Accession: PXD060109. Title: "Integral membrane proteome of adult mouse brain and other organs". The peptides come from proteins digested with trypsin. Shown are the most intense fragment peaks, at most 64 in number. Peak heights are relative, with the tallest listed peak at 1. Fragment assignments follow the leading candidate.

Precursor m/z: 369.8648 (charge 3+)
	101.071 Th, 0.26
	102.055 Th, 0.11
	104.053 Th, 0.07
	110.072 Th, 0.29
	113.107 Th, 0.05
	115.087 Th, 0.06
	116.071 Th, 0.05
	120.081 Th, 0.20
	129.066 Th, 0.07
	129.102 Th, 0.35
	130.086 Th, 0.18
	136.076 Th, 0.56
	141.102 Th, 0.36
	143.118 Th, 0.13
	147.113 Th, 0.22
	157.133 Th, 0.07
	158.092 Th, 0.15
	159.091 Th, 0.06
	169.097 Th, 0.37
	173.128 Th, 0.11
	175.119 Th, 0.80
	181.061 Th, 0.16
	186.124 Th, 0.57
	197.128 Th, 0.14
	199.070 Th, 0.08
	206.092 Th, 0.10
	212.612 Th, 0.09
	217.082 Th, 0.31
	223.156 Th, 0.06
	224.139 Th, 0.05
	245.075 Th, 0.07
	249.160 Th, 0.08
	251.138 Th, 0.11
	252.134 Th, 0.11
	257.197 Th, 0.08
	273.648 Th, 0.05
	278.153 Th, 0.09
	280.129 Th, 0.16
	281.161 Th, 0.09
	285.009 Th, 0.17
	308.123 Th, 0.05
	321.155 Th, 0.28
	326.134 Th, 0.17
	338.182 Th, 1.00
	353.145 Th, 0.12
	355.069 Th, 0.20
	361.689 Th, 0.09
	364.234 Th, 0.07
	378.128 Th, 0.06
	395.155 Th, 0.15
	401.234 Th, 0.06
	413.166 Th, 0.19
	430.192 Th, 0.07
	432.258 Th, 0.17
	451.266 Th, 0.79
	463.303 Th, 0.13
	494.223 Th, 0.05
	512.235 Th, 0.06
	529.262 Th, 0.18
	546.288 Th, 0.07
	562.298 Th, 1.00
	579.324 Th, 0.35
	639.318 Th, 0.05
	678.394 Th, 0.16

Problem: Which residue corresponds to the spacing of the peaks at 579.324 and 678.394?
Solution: The residue mass of valine (V) is 99.068, which matches the gap of 99.070.

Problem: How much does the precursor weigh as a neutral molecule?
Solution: Neutral mass: 1106.573 Da; formula: (m/z − 1.00728) × 3.

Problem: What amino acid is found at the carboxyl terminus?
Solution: Arginine, i.e. R.

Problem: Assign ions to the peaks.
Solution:
101.07  imm. Q
102.06  imm. E
136.08  imm. Y
158.09  y1-NH3
175.12  y1
217.08  a2
245.08  b2
321.16  y2-NH3
338.18  y2
413.17  b3-NH3
430.19  b3
432.26  y6^2+
451.27  y3
512.24  b4-NH3
529.26  b4
562.30  y4-NH3
579.32  y4
678.39  y5

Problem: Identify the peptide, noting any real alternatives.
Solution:
1. DEK[+57.0215]VQLYR (confidence 85%)

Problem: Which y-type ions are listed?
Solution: y1, y2, y3, y4, y5 and y6.

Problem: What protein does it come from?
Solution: Cytochrome c oxidase subunit 4 isoform 1, mitochondrial (Cox4i1, P19783), residues 76 to 83.

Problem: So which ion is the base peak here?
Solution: The ion observed at m/z 338.182 is y2. It represents the last 2 residues (YR), charge 1+.

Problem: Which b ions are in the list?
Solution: b2, b3 and b4.